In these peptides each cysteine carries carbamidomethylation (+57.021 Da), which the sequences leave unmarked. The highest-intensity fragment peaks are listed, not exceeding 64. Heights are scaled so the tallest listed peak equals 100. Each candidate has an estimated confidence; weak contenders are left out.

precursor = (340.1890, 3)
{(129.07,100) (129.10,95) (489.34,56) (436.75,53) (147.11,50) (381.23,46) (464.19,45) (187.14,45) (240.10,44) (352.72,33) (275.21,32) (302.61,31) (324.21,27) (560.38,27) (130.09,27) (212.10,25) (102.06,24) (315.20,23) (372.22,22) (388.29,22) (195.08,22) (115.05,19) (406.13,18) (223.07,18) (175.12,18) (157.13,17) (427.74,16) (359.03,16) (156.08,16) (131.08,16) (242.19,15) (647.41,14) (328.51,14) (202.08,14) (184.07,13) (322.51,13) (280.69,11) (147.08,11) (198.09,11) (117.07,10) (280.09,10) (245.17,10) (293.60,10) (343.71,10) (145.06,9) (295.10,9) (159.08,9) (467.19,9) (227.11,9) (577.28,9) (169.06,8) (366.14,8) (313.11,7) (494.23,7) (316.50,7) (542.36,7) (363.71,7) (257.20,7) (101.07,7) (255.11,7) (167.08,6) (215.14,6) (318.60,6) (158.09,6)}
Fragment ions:
mz,ion
147.11,y1
275.21,y2
388.29,y3
489.34,y4
245.17,y4++
560.38,y5
280.69,y5++
647.41,y6
324.21,y6++
352.72,y7++
381.23,y8++
129.10,y1-H2O
130.09,y1-NH3
257.20,y2-H2O
542.36,y5-H2O
315.20,y6-H2O++
343.71,y7-H2O++
372.22,y8-H2O++
436.75,y9-NH3++
240.10,b2-H2O
102.06,a1
115.05,GG internal
117.07,GS-CO internal
131.08,SA-CO internal
145.06,GS internal
159.08,SA internal
184.07,GGS-H2O internal
187.14,TL-CO internal
202.08,GGS internal
215.14,TL internal
242.19,LK internal
101.07,immonium Q
Call: EQGGSATLKK
Estimated probability: 0.99
Modified residues: none
Chemical formula: C42H75N13O16
Calculated monoisotopic mass: 1017.5455 Da
Matched intensity: 61%
Source protein: Uridine 5'-monophosphate synthase (AXG93_977s1020, A0A176WBH2)
Precursor neutral mass: 1017.545 Da

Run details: Organism(s): Marchantia polymorpha. The protein sample was treated with trypsin for digestion. Fragmentation was carried out by HCD, with Q Exactive Plus as the instrument.